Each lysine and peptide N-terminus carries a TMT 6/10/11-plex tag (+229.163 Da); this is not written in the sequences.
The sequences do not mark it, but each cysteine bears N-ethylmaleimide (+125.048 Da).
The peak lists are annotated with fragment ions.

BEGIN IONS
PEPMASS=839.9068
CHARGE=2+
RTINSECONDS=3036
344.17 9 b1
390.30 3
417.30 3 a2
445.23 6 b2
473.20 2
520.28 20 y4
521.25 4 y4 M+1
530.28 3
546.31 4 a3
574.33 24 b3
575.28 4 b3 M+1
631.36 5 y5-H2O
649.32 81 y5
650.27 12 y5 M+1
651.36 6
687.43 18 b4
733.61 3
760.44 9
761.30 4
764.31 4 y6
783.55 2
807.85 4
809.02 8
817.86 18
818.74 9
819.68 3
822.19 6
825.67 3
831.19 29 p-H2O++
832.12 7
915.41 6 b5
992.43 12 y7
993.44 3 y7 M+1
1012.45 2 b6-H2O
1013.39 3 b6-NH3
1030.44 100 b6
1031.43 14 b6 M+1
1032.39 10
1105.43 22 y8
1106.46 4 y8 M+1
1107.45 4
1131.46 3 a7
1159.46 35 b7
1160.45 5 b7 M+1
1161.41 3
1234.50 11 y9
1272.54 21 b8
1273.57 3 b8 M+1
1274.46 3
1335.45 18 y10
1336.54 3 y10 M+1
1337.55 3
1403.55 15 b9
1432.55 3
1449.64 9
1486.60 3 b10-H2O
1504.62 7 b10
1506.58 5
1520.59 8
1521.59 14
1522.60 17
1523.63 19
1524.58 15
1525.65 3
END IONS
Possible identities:
1. NTEICDELMTR	0.99
Modified residues: only the fixed ones
Theoretical neutral mass: 1677.7905 Da
Precursor mass error: +5.1 ppm
Matched intensity: 71%
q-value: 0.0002
Protein match: 5-aminolevulinate synthase, non-specific, mitochondrial (Alas1, Q8VC19)
Location: 542-552
Order not fixed by the main ion series: none

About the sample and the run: Source organism: Mus musculus. Protease: trypsin. Instrument: LTQ Orbitrap Velos, CID. Fragment tolerance: 0.5 m/z.